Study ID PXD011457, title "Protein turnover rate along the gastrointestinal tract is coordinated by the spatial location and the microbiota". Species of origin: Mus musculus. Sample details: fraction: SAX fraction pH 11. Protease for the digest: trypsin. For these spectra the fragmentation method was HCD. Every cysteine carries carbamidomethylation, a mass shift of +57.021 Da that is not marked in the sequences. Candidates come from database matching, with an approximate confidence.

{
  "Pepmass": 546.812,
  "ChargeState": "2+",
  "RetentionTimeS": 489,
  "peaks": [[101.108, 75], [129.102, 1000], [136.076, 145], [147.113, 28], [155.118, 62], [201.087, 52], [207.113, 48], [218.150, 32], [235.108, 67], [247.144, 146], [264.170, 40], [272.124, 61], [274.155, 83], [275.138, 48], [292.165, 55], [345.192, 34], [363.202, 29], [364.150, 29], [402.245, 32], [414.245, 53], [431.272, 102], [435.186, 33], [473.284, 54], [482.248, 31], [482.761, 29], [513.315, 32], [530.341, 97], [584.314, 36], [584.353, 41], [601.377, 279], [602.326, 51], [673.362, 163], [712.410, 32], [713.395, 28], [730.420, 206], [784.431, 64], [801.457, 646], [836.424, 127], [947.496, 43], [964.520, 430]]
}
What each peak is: 147.11 is y1; 218.15 is y2; 431.27 is y4; 530.34 is y5; 601.38 is y6; 730.42 is y7; 801.46 is y8; 964.52 is y9; 482.76 is y9²⁺; 292.17 is b2; 363.20 is b3; 129.10 is y1-H2O; 414.25 is y4-NH3; 513.32 is y5-NH3; 584.35 is y6-NH3; 712.41 is y7-H2O; 713.40 is y7-NH3; 784.43 is y8-NH3; 947.50 is y9-NH3; 274.16 is b2-H2O; 275.14 is b2-NH3; 345.19 is b3-H2O; 101.11 is a1; 264.17 is a2; 201.09 is internal AE; 207.11 is internal YA-CO; 235.11 is internal YA; 272.12 is internal AEA; 364.15 is internal YAE; 435.19 is internal YAEA; 136.08 is immonium Y
Ranked matches:
* KYAEAVGRAK [99%]
Mods: none
Calculated mass: 1091.6087 Da
Matched intensity: 85%
Protein match: Phosphoglycerate kinase 1 (Pgk1, P09411)
Protein's organism: Mus musculus
Order taken from the database: G7-R8